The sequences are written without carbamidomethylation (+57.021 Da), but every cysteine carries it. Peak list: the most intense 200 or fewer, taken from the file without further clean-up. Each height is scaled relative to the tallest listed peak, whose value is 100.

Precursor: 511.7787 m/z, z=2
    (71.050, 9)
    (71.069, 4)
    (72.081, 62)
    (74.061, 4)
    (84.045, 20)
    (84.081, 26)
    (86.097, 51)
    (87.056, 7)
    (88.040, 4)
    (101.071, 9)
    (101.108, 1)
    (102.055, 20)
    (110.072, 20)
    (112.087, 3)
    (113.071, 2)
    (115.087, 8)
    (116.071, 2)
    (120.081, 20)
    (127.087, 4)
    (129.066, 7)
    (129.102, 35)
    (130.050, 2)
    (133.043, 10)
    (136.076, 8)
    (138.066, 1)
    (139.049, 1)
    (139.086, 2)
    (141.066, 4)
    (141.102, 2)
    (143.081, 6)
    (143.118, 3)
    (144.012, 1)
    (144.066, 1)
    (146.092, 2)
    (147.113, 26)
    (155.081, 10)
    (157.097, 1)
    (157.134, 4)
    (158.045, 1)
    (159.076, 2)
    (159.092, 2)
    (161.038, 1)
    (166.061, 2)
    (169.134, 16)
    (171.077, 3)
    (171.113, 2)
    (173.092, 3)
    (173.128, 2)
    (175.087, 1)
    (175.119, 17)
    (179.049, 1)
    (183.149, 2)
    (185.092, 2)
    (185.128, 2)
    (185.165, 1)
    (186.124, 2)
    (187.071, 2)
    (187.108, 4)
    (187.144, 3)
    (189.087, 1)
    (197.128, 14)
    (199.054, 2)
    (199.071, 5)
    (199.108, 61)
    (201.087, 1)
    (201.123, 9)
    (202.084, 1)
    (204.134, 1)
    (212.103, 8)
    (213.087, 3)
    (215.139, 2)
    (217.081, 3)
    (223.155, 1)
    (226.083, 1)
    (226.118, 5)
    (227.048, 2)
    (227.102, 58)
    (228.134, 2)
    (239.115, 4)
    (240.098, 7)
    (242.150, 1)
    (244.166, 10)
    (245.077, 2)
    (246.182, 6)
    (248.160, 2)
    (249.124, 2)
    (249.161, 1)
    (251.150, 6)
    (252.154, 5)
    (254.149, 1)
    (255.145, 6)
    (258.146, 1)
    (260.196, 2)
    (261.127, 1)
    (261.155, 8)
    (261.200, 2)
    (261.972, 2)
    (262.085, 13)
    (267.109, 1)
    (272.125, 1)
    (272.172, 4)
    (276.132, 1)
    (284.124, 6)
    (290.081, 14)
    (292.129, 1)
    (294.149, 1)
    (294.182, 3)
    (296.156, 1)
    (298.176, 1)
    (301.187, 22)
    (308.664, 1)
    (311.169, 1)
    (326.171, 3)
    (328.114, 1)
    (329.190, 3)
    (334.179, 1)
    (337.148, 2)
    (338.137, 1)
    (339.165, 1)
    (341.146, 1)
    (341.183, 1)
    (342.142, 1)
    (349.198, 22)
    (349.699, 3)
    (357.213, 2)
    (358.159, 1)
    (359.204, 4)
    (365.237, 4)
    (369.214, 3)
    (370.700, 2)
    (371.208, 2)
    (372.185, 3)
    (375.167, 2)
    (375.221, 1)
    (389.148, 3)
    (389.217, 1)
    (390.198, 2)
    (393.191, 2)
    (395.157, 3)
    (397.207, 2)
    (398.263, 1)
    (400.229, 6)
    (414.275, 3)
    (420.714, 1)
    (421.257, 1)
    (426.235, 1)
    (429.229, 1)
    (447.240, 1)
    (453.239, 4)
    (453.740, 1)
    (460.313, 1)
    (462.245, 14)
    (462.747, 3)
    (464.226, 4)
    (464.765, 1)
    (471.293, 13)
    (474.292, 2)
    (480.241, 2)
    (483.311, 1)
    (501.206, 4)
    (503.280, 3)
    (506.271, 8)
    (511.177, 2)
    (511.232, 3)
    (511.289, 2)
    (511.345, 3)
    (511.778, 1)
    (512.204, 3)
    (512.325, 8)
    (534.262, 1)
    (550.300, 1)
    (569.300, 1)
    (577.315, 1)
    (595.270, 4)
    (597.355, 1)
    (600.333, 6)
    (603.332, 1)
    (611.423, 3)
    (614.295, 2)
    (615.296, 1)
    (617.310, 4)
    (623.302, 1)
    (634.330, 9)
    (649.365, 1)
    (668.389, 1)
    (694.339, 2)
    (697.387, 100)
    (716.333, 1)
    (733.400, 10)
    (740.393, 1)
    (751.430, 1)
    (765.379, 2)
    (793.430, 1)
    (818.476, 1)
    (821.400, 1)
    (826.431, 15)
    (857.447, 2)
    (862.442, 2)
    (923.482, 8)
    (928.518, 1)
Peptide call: VPEPEGLGPK, probability 0.99
PTMs: none
Calculated monoisotopic mass: 1021.5444 Da
Error: -1.5 ppm
Intensity explained: 44%
Bond coverage: 9 of 9
Protein: Plectin (PLEC, A0A8I3MZG2)
Protein positions: 123-132
Peak assignments: [(147.113, "y1+"), (244.166, "y2+"), (301.187, "y3+"), (414.275, "y4+"), (471.293, "y5+"), (600.333, "y6+"), (697.387, "y7+"), (349.198, "y7++"), (826.431, "y8+"), (923.482, "y9+"), (462.245, "y9++"), (197.128, "b2+"), (326.171, "b3+"), (129.102, "y1-H2O+"), (453.239, "y9-H2O++"), (169.134, "a2+"), (298.176, "a3+"), (511.778, "precursor++"), (228.134, "int(GLG)"), (284.124, "int(PEG)"), (397.207, "int(PEGL)"), (623.302, "int(PEPEGL)"), (72.081, "imm(V)"), (84.045, "imm(E-H2O)"), (84.081, "imm(K-NH3)"), (86.097, "imm(L/I)"), (101.108, "imm(K)"), (102.055, "imm(E)"), (349.699, "y7++ isotope"), (453.740, "y9-H2O++ isotope"), (462.747, "y9++ isotope")]

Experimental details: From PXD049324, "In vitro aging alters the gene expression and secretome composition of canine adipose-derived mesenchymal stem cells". Organism of origin: Canis lupus familiaris. Sample conditions: strain: adipose-derived mesenchymal stem cells; material: secretome (conditioned culture medium); health: healthy donor; medium: serum-free DMEM low glucose, 48 h; extract: TCA/deoxycholate protein precipitation, trypsin digest. Protein cleavage by trypsin. The measurements were made on Q Exactive Plus.